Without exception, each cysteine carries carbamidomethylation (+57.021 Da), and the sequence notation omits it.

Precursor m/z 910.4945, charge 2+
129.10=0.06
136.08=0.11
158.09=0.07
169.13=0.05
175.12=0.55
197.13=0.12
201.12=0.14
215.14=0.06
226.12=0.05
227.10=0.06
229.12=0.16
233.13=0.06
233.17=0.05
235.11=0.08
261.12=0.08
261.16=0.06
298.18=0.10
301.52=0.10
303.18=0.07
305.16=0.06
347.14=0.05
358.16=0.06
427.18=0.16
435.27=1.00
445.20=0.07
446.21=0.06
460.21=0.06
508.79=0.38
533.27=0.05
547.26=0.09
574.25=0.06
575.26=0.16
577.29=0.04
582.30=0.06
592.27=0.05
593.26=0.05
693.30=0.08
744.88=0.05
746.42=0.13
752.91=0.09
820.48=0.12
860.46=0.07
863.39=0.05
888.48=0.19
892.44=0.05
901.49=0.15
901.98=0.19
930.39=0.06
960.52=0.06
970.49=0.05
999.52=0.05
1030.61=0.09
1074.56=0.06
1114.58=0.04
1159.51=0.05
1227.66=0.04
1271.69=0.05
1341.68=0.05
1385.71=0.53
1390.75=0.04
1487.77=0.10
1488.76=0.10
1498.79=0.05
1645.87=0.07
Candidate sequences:
#1 LTTPYIDRNPVDLFR | confident, 99%
Modified residues: none
Chemical formula: C83H130N22O24
Theoretical neutral mass: 1818.9628 Da
Intensity explained: 66%
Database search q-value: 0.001
Source protein: FxSxx-COOH system tetratricopeptide repeat protein (fxsT, A0ABY6I2X8)
Residues: 434-448
Species: Streptomyces peucetius
Order taken from the database: L1-T2, P4-D7, P10-D12
Matched peaks: 136.08 (Y immonium) | 158.09 (y1-NH3) | 175.12 (y1) | 197.13 (b2-H2O) | 201.12 (internal ID-CO) | 215.14 (b2) | 229.12 (internal ID) | 233.13 (internal PY-CO) | 233.17 (internal LF-CO) | 261.12 (internal PY) | 261.16 (internal LF) | 298.18 (b3-H2O) | 305.16 (y2-NH3) | 435.27 (y3) | 508.79 (y8 2+) | 533.27 (y4-NH3) | 746.42 (y6) | 752.91 (y12 2+) | 860.46 (y7) | 901.49 (precursor-H2O 2+) | 901.98 (precursor-NH3 2+) | 960.52 (b8) | 1074.56 (b9) | 1227.66 (y10-NH3) | 1385.71 (b12) | 1487.77 (y12-NH3) | 1488.76 (y12-NH3 isotope) | 1498.79 (b13) | 1645.87 (b14)

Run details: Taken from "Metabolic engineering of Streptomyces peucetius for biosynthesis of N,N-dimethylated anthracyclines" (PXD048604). The sample comes from Streptomyces peucetius subsp. caesius. Digestion of the proteins employed trypsin. Instrument used: Q Exactive HF. Fragmentation used: HCD.